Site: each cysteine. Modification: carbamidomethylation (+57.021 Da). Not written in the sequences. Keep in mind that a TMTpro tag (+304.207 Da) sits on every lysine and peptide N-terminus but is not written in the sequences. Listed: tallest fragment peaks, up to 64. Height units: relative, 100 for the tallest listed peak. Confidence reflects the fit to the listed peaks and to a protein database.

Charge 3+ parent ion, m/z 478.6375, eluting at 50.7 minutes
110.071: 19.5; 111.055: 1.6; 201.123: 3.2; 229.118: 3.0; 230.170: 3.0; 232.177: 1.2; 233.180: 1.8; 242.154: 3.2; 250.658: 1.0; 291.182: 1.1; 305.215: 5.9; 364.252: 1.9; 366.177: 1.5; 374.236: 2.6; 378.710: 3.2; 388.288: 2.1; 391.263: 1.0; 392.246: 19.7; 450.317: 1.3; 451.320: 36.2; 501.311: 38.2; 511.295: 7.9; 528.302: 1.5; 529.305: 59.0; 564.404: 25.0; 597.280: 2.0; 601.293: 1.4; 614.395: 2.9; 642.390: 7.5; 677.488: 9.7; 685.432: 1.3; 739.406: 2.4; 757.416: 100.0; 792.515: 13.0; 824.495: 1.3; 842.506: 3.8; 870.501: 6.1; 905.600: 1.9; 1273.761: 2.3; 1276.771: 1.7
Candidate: SHLDLLK
Posterior probability: 75%
Also possible: SHLDILK (10%); SHLDLIK (10%)
Peak labels (first sequence):
| m/z | ion |
|---|---|
| 757.416 | b4 |
| 529.305 | b2 |
| 501.311 | a2 |
| 451.320 | y1 |
| 564.404 | y2 |
| 392.246 | b1 |
| 110.071 | imm(H) |
| 792.515 | y4 |
| 677.488 | y3 |
| 511.295 | b2-H2O |
| 642.390 | b3 |
| 870.501 | b5 |
| 305.215 | tag ion |
| 842.506 | a5 |
| 201.123 | internal-LD-CO |
| 229.118 | internal-LD |
| 614.395 | a3 |
| 739.406 | b4-H2O |
| 905.600 | y5 |
| 364.252 | a1 |
| 366.177 | internal-HLD |

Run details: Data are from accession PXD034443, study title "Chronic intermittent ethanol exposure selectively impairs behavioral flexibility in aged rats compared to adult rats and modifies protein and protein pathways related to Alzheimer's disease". The sample was taken from Rattus norvegicus. Recorded for this sample: material: hippocampus; time: aged (70 weeks old at start); tmt mix: ethanol gavage and water gavage rats; fraction: 9. Digestion enzyme: trypsin. The experiment used Q Exactive HF as its mass spectrometer.